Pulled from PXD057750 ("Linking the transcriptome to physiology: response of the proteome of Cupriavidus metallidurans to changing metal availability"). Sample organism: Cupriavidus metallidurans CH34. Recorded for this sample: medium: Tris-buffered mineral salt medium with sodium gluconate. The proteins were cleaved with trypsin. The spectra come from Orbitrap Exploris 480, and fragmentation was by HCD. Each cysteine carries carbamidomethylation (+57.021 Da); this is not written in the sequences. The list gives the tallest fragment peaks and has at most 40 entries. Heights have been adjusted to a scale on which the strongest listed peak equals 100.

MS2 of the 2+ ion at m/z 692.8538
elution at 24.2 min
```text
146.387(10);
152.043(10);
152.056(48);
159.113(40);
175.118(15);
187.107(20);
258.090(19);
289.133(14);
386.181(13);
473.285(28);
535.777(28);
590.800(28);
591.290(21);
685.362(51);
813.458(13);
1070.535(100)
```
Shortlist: {"SVQPCKPDVAQR": 0.99}
Mods: only the fixed ones; Matched intensity: 82%; Bonds covered: 6 of 11; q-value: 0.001; Protein: Cys-tRNA(Pro)/Cys-tRNA(Cys) deacylase (Rmet_0518, Q1LR22); Taxon: Cupriavidus metallidurans; Precursor neutral mass: 1383.693 Da
Assignments: 1070.535 (y9), 685.362 (y6), 159.113 (a2), 590.800 (y10-H2O++), 535.777 (y9++), 473.285 (y4), 591.290 (y10-NH3++), 187.107 (b2), 258.090 (internal PC), 175.118 (y1), 289.133 (internal CK), 813.458 (y7)